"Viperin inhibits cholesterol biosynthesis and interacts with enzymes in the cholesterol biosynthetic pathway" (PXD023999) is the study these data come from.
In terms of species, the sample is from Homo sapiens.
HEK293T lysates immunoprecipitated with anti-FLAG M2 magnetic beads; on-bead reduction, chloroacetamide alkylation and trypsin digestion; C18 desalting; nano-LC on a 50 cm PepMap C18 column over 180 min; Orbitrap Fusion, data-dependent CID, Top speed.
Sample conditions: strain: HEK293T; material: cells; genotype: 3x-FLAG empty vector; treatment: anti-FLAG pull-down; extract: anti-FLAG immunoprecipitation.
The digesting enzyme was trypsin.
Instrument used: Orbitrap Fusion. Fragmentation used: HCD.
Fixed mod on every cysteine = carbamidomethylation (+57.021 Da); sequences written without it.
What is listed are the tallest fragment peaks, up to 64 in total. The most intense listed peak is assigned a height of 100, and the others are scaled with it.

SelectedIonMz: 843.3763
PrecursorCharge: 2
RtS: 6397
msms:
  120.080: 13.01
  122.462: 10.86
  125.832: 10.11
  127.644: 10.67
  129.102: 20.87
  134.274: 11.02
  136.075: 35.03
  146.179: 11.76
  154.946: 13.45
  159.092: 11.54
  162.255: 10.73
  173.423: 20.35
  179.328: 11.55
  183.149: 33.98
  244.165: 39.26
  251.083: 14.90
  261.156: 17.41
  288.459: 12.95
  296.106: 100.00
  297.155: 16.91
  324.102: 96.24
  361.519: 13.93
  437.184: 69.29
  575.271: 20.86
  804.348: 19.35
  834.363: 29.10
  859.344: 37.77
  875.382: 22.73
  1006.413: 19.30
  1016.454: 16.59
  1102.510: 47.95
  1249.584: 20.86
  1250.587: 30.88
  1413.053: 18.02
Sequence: CYLFGGLANDSEDPK - firm
Modifications: only the fixed ones | Elemental formula: C73H108N18O26S | Error: -1.3 ppm | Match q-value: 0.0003 | Protein match: Host cell factor 1 (HCFC1, P51610) | Protein positions: 149-163 | Organism: Homo sapiens | Observed mass: 1684.738 Da | Stretches of unproven order: C1-Y2, G5-L7, N9-D10, S11-D13, P14-K15
Marked peaks: 120.08 is immonium F, 129.10 is y(1)-H2O, 136.08 is immonium Y, 244.17 is y(2), 296.11 is a(2), 324.10 is b(2), 437.18 is b(3), 575.27 is y(5), 804.35 is y(7), 834.36 is precursor-H2O++, 875.38 is y(8), 1102.51 is y(11), 1249.58 is y(12), 1250.59 is y(12) 13C